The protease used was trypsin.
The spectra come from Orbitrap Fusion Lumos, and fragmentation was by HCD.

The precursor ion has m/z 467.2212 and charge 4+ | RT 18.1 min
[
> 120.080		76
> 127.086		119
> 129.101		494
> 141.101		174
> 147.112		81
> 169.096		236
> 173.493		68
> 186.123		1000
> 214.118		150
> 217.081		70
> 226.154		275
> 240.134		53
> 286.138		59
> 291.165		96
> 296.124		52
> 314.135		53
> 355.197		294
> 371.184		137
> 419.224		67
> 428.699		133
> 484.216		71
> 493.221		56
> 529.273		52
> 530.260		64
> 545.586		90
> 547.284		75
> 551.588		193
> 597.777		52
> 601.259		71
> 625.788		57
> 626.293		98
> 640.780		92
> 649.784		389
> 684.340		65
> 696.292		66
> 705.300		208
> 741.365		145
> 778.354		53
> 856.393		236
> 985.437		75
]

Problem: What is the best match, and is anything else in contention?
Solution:
* NVPKEPSEEN(+0.98)GHQQGSK | high

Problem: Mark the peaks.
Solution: 186.12: a2, 129.10: y1-H2O, 649.78: y12(2+), 355.20: internal PKE, 226.15: internal PK, 856.39: y8, 705.30: y13-H2O(2+), 551.59: y15(3+), 214.12: b2, 741.37: y7, 371.18: y7(2+), 428.70: y8(2+), 291.17: y3, 640.78: y12-H2O(2+), 147.11: y1, 985.44: y9, 547.28: y5, 484.22: y9-H2O(2+), 601.26: y11(2+), 217.08: internal SE, 419.22: y4, 684.34: y6, 530.26: y5-NH3, 286.14: y8(3+), 493.22: y9(2+), 778.35: y14(2+), 314.14: internal EPS, 529.27: y5-H2O, 296.12: internal EPS-H2O

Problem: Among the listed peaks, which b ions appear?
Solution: b2.

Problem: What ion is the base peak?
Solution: Peak m/z 186.123 -> a2: the first 2 residues (NV), charge 1+, minus CO.